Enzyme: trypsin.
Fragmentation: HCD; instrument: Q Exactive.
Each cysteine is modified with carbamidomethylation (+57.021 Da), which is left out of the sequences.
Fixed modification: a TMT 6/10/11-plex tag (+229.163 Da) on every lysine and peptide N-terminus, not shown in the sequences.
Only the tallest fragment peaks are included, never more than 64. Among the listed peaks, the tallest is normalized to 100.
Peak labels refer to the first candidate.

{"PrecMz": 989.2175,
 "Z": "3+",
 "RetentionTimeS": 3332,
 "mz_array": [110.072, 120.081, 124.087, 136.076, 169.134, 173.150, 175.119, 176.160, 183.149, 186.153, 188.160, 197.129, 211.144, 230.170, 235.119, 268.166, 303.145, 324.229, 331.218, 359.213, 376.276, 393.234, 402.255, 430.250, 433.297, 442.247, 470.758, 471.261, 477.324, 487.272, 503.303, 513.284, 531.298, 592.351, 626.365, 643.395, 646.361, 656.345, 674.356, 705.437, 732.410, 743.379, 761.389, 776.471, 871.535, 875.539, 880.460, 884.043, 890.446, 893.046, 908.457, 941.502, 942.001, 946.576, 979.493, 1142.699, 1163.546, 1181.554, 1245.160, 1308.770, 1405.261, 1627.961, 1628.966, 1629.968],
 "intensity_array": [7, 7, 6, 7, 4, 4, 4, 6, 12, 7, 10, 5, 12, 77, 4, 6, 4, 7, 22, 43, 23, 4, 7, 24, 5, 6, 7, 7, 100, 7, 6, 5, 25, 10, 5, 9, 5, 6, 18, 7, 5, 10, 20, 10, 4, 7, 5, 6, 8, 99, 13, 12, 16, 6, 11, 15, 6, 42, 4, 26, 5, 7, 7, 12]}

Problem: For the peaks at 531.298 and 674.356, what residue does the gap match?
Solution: Spacing 143.058 -> glutamate (E) with methylation, residue mass 143.058.

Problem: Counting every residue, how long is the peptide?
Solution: 23 amino acid residues.

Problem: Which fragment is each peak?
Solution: 376.276: y1; 477.324: y2; 592.351: y3; 705.437: y4; 776.471: y5; 875.539: y6; 946.576: y7; 1142.699: y9; 893.046: y14 2+; 359.213: b1; 430.250: b2; 531.298: b3; 674.356: b4; 761.389: b5; 908.457: b6; 979.493: b7; 1181.554: b9; 1245.160: b21 2+; 884.043: y14-H2O 2+; 513.284: b3-H2O; 656.345: b4-H2O; 743.379: b5-H2O; 890.446: b6-H2O; 1163.546: b9-H2O; 331.218: a1; 402.255: a2; 503.303: a3; 646.361: a4; 880.460: a6; 169.134: internal PV-CO; 183.149: internal PI-CO; 197.129: internal PV; 211.144: internal PI; 268.166: internal PVA; 324.229: internal PIL; 643.395: internal PILYR; 120.081: imm F; 136.076: imm Y; 230.170: intact tag

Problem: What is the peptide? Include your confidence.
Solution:
* EATE(+14.02)SFASDPILYRPVAVALDTK	probable